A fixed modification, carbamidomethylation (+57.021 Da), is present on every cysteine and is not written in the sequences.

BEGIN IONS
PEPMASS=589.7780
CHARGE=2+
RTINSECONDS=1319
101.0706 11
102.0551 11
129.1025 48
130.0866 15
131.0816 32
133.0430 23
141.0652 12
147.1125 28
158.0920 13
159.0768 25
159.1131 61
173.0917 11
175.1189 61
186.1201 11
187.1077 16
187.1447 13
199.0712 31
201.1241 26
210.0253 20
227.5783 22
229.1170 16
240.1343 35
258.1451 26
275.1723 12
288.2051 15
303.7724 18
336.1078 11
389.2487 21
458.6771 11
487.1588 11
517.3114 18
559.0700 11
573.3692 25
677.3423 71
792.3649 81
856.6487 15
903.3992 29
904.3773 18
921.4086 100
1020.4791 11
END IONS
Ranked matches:
#1 ASVEDCQTLR, probability 99%
Elemental formula: C46H79N15O19S; Calculated monoisotopic mass: 1177.5397 Da; Error: +1.5 ppm; Matched intensity: 70%; Cleavages seen: 8 of 9; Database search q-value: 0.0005; Protein's organism: Drosophila melanogaster; Precursor neutral mass: 1177.541 Da; Stretches of unproven order: A1-S2
Annotation:
101.0706	immonium Q
102.0551	immonium E
131.0816	a2
133.0430	immonium C(cam)
141.0652	b2-H2O
158.0920	y1-NH3
159.0768	b2
159.1131	internal SV-CO
175.1189	y1
187.1077	internal SV
201.1241	internal VE-CO
229.1170	internal VE
240.1343	b3-H2O
258.1451	b3
288.2051	y2
389.2487	y3
517.3114	y4
677.3423	y5
792.3649	y6
903.3992	y7-H2O
904.3773	y7-NH3
921.4086	y7
1020.4791	y8

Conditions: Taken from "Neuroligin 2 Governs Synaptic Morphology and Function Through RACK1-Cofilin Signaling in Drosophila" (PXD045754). Species: Drosophila melanogaster. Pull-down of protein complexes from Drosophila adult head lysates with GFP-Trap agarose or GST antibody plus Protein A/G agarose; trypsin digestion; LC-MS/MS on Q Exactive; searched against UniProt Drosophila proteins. The sample: extract: affinity pull-down. Proteins were proteolysed with trypsin. Fragmentation: HCD; instrument: Q Exactive.